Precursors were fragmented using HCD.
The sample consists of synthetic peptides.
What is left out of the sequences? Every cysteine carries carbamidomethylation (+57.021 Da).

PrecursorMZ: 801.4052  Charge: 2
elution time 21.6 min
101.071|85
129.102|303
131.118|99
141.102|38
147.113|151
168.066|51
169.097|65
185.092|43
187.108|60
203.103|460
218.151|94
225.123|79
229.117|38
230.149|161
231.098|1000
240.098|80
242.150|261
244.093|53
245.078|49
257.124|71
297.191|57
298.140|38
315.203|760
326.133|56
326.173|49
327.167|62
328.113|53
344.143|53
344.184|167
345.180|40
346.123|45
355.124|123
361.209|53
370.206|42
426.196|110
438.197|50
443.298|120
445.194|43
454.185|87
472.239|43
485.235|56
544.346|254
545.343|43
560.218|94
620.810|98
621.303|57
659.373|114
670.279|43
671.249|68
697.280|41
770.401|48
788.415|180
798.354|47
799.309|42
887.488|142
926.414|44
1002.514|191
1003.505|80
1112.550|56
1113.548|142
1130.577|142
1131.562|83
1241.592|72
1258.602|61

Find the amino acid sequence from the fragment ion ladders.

At charge 2+, a precursor m/z of 801.4052 gives a neutral mass of 1600.796 Da.

Beginning at water plus a proton (19.018), read the y ions from the C-terminus:
y1 147.113: +128.095 = K
y2 218.151: +71.038 = A
y3 315.203: +97.052 = P
y4 443.298: +128.095 = K
y5 544.346: +101.048 = T
y6 659.373: +115.027 = D
y7 788.415: +129.042 = E
y8 887.488: +99.073 = V
y9 1002.514: +115.026 = D
y10 1130.577: +128.063 = Q
Final y -> MH+: 471.23 = unidentified residues

Reading from the N-terminal end, the b series starts at a proton (1.007):
b2 231.098: +230.091 = a gap that fits E + T, or M + V (order open)
b3 344.184: +113.086 = L/I
b4 472.239: +128.055 = Q

From these steps alone: [230.091 Da]LQQDVEDTKPAK. L is written for L/I.

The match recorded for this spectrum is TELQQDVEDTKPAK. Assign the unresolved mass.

The gap of 230.091 is TE, calculated 230.090.
Peptide mass: 1600.794 Da (calculated).

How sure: confident, 99%
Interpreted peaks: Imm-Q 101.07, y1-18 129.10, int(PA-28) 141.10, y1 147.11, int(PA) 169.10, a2 203.10, y2 218.15, int(VE) 229.12, int(TK) 230.15, b2 231.10, int(LQ) 242.15, int(QD) 244.09, int(ED) 245.08, int(QQ) 257.12, y3-18 297.19, y3 315.20, int(DVE-18) 326.13, b3-18 326.17, int(DTK-18) 327.17, int(EDT-18) 328.11, int(DVE) 344.14, b3 344.18, int(DTK) 345.18, int(EDT) 346.12, y4 443.30, int(VEDT) 445.19, b4 472.24, int(LQQD) 485.24, y5 544.35, y11-18^2 620.81, y11-17^2 621.30, y6 659.37, y7-18 770.40, y7 788.42, y8 887.49, b8-17 926.41, y9 1002.51, y10-18 1112.55, y10-17 1113.55, y10 1130.58, y11-17 1241.59